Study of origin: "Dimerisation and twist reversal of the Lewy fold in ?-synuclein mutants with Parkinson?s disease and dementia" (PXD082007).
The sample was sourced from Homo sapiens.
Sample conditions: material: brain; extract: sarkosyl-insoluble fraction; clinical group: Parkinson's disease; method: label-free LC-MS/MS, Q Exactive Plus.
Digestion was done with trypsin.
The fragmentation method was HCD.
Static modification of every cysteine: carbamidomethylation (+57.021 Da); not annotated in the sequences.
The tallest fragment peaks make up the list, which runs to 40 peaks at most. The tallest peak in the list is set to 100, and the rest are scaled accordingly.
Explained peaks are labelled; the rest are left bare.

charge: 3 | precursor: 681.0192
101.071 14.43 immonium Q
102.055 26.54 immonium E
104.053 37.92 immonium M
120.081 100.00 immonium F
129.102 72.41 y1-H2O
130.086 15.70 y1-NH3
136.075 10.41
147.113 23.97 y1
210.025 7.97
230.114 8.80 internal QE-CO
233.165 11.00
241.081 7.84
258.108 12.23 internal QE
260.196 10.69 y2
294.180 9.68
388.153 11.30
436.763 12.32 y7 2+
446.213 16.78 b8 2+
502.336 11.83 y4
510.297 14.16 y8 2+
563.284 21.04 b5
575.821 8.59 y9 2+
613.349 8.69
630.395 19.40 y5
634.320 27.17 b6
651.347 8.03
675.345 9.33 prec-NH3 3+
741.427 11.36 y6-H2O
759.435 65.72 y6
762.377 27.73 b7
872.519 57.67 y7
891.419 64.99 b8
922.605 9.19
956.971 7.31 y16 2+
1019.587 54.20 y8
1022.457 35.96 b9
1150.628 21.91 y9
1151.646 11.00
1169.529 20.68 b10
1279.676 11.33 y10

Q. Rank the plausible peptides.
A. KAESFAQEMFIEQNKLK
Estimated probability: 0.99

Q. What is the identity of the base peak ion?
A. m/z 120.081 is labelled immonium F, which refers to the immonium ion of phenylalanine.

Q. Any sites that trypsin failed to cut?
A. Cleavage was missed after K1 and K15, for a total of 2.

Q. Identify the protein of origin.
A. Shootin-1 (SHTN1, A0MZ66), residues 230 to 246.

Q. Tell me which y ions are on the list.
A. y1, y2, y4, y5, y6, y7, y8, y9, y10 and y16.